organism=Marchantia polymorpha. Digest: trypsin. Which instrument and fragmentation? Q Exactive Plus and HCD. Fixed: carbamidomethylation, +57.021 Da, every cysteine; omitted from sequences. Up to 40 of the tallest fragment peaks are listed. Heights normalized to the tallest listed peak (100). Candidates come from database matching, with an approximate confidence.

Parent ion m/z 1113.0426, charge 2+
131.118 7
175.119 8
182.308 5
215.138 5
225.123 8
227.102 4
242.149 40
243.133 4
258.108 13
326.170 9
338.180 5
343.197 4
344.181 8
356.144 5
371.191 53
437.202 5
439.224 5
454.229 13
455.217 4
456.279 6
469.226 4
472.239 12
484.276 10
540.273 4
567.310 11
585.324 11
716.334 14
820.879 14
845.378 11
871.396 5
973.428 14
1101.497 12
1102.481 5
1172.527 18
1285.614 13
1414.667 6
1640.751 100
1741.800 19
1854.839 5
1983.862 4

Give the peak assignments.
y1 (175.119); int. LT (215.138); b2-NH3 (225.123); int. PE (227.102); b2 (242.149); int. EL (243.133); int. QE (258.108); int. ELT-H2O (326.170); y2 (338.180); a3 (343.197); int. ELT (344.181); int. PEE (356.144); b3 (371.191); y3 (439.224); a4 (456.279); int. PEEL (469.226); int. QELT (472.239); b4 (484.276); b5-H2O (567.310); b5 (585.324); y6 (716.334); y14++ (820.879); y7 (845.378); y15++ (871.396); y8 (973.428); y9 (1101.497); y10 (1172.527); y11 (1285.614); y12 (1414.667); y14 (1640.751); y15 (1741.800)

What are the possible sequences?
IQELTPEELAQQEGGYTYR
Posterior probability: 0.99

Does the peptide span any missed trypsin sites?
Count: 0.

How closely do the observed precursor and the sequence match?
The error is +2.6 ppm relative to the theoretical m/z of 1113.0397.

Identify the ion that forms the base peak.
For m/z 1640.751, the assignment is y14: the last 14 residues (PEELAQQEGGYTYR), charge 1+.

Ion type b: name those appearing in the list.
b2, b3, b4 and b5.